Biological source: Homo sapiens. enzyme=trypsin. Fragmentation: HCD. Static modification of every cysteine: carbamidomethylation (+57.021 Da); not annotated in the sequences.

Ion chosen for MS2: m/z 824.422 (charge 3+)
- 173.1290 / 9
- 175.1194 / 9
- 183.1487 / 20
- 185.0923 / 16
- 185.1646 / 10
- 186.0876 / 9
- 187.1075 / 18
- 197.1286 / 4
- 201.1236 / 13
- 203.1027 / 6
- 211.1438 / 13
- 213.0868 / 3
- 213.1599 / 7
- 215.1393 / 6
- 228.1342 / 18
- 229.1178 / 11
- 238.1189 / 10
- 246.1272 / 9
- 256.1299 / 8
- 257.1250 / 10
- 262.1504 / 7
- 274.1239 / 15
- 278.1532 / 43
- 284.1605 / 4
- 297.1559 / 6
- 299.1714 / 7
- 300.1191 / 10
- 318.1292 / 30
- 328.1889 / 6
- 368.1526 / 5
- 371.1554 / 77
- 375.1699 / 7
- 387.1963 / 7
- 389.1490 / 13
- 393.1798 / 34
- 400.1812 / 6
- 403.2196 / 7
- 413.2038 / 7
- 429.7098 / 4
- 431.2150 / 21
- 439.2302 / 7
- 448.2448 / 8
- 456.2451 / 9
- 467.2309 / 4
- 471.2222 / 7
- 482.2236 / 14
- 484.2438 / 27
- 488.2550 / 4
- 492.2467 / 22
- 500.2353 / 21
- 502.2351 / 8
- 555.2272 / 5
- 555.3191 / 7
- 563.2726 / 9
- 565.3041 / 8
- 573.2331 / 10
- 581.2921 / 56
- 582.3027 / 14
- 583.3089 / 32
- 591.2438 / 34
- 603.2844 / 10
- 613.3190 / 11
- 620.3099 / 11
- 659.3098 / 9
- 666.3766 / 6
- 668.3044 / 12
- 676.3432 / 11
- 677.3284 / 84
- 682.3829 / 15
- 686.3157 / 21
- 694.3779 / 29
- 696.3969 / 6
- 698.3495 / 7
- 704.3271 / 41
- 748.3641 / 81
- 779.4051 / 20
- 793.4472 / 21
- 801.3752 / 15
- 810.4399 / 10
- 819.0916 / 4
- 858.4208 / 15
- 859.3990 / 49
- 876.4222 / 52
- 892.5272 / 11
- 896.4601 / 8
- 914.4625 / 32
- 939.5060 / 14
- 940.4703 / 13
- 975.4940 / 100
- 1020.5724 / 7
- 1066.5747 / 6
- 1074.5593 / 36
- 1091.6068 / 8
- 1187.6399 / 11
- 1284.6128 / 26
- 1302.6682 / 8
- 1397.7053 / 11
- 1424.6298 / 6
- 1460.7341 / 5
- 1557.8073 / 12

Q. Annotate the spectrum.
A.
| m/z | ion |
|---|---|
| 278.1532 | y2 +MK |
| 393.1798 | y3 +D |
| 492.2467 | y4 +V |
| 620.3099 | y5 +Q |
| 677.3284 | y6 +G |
| 748.3641 | y7 +A |
| 876.4222 | y8 +Q |
| 975.4940 | y9 +V |
| 488.2550 | y9^2 |
| 1074.5593 | y10 +V |
| 1187.6399 | y11 +L |
| 1302.6682 | y12 +D |
| 1460.7341 | y14 +SA |
| 1557.8073 | y15 +P |
| 779.4051 | y15^2 |
| 203.1027 | b2 +TT |
| 318.1292 | b3 +D |
| 431.2150 | b4 +L |
| 591.2438 | b5 +C |
| 704.3271 | b6 +I |
| 801.3752 | b7 +P |
| 914.4625 | b8 +L |
| 1284.6128 | b12 |
| 1397.7053 | b13 +L |
| 375.1699 | y3-18 |
| 603.2844 | y5-17 |
| 659.3098 | y6-18 |
| 858.4208 | y8-18 |
| 859.3990 | y8-17 |
| 429.7098 | y8-18^2 |
| 185.0923 | b2-18 |
| 300.1191 | b3-18 |
| 413.2038 | b4-18 |
| 573.2331 | b5-18 |
| 686.3157 | b6-18 |
| 896.4601 | b8-18 |
| 403.2196 | a4 |
| 183.1487 | IP-28 internal |
| 185.1646 | LV-28 internal |
| 186.0876 | GQ internal |
| 201.1236 | DL-28 internal |
| 211.1438 | IP internal |
| 213.1599 | LV internal |
| 228.1342 | VQ internal |
| 229.1178 | DL internal |
| 238.1189 | PSA-18 internal |
| 246.1272 | LC-28 internal |
| 256.1299 | PSA internal |
| 257.1250 | QAG internal |
| 274.1239 | LC internal |
| 299.1714 | VQA internal |
| 328.1889 | DLV internal |
| 371.1554 | PSAD internal |
| 389.1490 | DLC internal |
| 400.1812 | GQVD internal |
| 502.2351 | DLCI internal |
| 581.2921 | PLPSAD internal |
| 583.3089 | PSADLV internal |

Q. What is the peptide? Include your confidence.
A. {"TTDLCIPLPSADLVVQAGQVDMK": 0.99}

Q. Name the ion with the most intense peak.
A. m/z 975.4940 is identified as y9, representing the last 9 residues (VQAGQVDMK), charge 1+.

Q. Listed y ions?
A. y2, y3, y4, y5, y6, y7, y8, y9, y10, y11, y12, y14 and y15.

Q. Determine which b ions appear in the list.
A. b2, b3, b4, b5, b6, b7, b8, b12 and b13.

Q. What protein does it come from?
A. Protein AHNAK2 (AHNAK2, Q8IVF2), residues 1868 to 1890.